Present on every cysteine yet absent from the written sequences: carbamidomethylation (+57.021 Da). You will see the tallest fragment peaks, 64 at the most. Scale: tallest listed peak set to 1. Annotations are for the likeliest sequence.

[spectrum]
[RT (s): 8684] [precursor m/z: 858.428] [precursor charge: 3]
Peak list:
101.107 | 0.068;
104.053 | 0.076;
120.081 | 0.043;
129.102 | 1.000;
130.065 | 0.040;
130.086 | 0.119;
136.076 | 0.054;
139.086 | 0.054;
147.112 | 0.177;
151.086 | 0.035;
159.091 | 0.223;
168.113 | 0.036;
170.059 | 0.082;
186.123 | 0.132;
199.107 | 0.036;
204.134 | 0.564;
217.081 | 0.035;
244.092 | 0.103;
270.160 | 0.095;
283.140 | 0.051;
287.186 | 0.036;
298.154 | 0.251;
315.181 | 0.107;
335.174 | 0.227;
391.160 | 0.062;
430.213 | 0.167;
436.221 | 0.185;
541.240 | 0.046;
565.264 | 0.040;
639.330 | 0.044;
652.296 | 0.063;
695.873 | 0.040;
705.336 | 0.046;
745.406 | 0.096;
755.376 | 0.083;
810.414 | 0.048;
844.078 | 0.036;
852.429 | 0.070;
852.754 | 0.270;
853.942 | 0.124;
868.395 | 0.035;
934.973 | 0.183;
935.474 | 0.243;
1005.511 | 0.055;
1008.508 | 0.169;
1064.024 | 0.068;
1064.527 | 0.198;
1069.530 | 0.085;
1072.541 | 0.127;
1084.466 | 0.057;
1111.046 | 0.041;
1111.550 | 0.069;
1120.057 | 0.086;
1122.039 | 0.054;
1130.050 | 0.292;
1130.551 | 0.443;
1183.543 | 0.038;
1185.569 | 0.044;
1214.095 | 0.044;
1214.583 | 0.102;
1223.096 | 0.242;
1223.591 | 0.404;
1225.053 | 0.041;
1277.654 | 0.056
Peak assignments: 147.112 [y1] | 204.134 [y2] | 335.174 [y3] | 436.221 [y4] | 565.264 [y5] | 283.140 [y5^2] | 652.296 [y6] | 1064.527 [y10] | 1277.654 [y12] | 639.330 [y12^2] | 695.873 [y13^2] | 745.406 [y14^2] | 934.973 [y17^2] | 1008.508 [y18^2] | 1072.541 [y19^2] | 1130.050 [y20^2] | 1223.096 [y21^2] | 315.181 [b2] | 430.213 [b3] | 705.336 [b5] | 868.395 [b6] | 1084.466 [b8] | 1183.543 [b9] | 755.376 [b12^2] | 1069.530 [b18^2] | 1120.057 [b19^2] | 1185.569 [b20^2] | 1214.095 [b21^2] | 129.102 [y1-18] | 130.086 [y1-17] | 186.123 [y2-18] | 1064.024 [y19-17^2] | 1214.583 [y21-17^2] | 298.154 [b2-17] | 541.240 [b4-17] | 1111.046 [b19-18^2] | 1111.550 [b19-17^2] | 101.107 [a1] | 287.186 [a2] | 852.429 [parent-18^3] | 852.754 [parent-17^3] | 199.107 [int. PT] | 217.081 [int. SE] | 244.092 [int. DQ] | 391.160 [int. DQF] | 104.053 [immonium M] | 120.081 [immonium F] | 136.076 [immonium Y] | 159.091 [immonium W] | 935.474 [y17^2 iso1] | 1130.551 [y20^2 iso1] | 1223.591 [y21^2 iso1]
Shortlist:
1. KWDQFYSEVLGRPTTLSETMGK	almost certain, 99%
Modified residues: none; Formula: C115H177N29O36S; Theoretical neutral mass: 2572.2632 Da; Share of listed intensity explained: 91%; Source protein: UDP-glucuronosyltransferase 2B7 (UGT2B7, P16662); Position in protein: 231-252; Measured neutral mass: 2572.262 Da

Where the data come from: Taxonomy: Homo sapiens. Sample conditions: method: Q Exactive, LC-MS/MS. Digestion enzyme: trypsin. Fragmentation | HCD.